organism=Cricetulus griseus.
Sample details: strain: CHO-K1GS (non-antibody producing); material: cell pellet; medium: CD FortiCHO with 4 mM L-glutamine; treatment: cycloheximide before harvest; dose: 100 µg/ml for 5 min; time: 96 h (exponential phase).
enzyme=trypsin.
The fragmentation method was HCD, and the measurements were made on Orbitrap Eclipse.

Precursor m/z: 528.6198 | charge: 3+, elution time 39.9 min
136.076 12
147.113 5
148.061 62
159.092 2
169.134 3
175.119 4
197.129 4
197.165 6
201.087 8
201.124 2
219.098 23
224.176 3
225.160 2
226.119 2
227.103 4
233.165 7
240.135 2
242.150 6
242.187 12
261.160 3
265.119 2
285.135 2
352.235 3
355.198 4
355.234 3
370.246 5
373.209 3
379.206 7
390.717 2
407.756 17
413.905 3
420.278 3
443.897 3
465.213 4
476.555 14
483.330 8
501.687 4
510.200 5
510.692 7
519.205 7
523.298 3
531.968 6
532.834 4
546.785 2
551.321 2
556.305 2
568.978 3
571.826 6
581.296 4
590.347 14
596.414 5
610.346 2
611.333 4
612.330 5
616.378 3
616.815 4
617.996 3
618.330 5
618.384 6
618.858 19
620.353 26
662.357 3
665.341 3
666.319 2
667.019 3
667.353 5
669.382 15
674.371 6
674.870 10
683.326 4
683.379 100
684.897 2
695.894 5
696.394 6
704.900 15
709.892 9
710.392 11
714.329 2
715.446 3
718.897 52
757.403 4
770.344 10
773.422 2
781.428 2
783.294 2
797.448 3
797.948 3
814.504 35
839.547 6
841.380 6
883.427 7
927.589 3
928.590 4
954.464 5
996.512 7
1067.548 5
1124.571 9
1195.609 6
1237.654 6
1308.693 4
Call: KLQLLSRPQDGEAE
How sure: 0.99
Formula: C67H114N20O24 | Calculated monoisotopic mass: 1582.8315 Da | Backbone bonds with an ion: 10 of 13 | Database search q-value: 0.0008 | Organism: Cricetulus griseus
Interpreted peaks: {"148.061": "y1", "201.087": "y2-H2O", "201.124": "int. LS", "219.098": "y2", "224.176": "b2-H2O", "225.160": "b2-NH3", "226.119": "int. PQ", "233.165": "b4-H2O²⁺", "242.150": "int. LQ", "242.187": "b2", "352.235": "b3-H2O", "355.234": "int. LQL", "370.246": "b3", "420.278": "b7²⁺", "483.330": "b4", "532.834": "b9²⁺", "590.347": "b10²⁺", "596.414": "b5", "610.346": "b11-NH3²⁺", "618.858": "b11²⁺", "674.371": "b12-H2O²⁺", "674.870": "b12-NH3²⁺", "683.379": "b12²⁺", "709.892": "b13-H2O²⁺", "710.392": "b13-H2O²⁺ iso1", "718.897": "b13²⁺", "839.547": "b7"}